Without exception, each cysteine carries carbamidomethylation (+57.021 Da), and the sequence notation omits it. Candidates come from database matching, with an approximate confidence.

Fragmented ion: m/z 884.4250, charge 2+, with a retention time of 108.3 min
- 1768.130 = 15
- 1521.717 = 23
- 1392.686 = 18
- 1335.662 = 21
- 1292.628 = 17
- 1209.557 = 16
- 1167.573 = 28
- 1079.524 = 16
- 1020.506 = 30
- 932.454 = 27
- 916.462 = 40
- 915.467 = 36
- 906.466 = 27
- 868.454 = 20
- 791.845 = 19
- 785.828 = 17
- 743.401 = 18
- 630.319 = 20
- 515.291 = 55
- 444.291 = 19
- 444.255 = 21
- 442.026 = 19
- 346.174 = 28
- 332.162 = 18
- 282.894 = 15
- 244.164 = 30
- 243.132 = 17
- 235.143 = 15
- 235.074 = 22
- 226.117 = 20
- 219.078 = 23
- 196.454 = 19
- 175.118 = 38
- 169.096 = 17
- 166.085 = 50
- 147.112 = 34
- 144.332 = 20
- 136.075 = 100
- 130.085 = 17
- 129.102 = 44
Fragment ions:
ion	m/z
Y immonium	136.08
y1	175.12
int. GPA	226.12
y4	444.26
y5	515.29
y6	630.32
y7	743.40
y8	906.47
y9	1020.51
y10	1167.57
y12	1335.66
y13	1392.69
y14	1521.72
Potential peptides: {"VM(ox)EGPAFNYLDAPATR": "firm"}
PTMs: oxidation on M2
Chemical formula: C78H118N20O25S
Monoisotopic mass: 1766.8298 Da
Bonds covered: 11 of 15
Species: Sparus aurata

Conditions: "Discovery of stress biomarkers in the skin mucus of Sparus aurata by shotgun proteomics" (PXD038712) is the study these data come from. Derived from Sparus aurata. Sample details: material: skin mucus; treatment: hypoxia. The protease here was trypsin. Data were collected on Q Exactive.